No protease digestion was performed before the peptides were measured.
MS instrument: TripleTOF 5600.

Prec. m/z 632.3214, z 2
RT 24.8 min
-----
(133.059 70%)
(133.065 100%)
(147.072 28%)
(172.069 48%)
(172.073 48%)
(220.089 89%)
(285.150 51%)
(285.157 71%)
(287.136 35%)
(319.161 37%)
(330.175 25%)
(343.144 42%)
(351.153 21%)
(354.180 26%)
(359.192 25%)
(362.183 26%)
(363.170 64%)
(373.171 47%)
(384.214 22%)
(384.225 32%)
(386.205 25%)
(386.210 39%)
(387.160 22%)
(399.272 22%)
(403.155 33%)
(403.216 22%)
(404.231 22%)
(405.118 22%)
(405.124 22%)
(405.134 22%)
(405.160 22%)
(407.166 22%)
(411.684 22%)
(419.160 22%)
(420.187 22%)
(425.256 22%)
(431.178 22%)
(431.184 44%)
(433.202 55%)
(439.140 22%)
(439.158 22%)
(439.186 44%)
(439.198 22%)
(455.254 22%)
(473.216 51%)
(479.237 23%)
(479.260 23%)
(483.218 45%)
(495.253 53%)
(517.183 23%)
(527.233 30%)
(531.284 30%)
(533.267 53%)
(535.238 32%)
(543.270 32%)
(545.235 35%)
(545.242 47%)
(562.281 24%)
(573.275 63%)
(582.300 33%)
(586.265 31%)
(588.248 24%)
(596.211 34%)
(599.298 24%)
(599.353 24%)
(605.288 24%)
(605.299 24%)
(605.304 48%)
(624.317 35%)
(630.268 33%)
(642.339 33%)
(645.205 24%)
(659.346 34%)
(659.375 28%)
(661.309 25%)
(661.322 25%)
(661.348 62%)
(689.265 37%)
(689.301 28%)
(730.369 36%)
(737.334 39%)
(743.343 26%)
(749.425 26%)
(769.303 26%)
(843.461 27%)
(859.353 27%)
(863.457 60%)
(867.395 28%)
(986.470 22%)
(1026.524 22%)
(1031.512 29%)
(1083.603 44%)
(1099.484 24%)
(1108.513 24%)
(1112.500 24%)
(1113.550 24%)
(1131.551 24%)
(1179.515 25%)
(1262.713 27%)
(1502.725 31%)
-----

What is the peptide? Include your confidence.
GNLVQFSQAVSN [99%]

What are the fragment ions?
133.059 is y1; 172.073 is b2; 220.089 is y2; 285.157 is b3; 319.161 is y3; 373.171 is y4-NH3; 384.225 is b4; 495.253 is b5-NH3; 605.288 is y6; 659.346 is b6; 1026.524 is b10-H2O; 1113.550 is b11-H2O

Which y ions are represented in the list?
y1, y2, y3 and y6.

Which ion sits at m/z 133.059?
That peak, m/z 133.059, is y1: the last residue (N), charge 1+.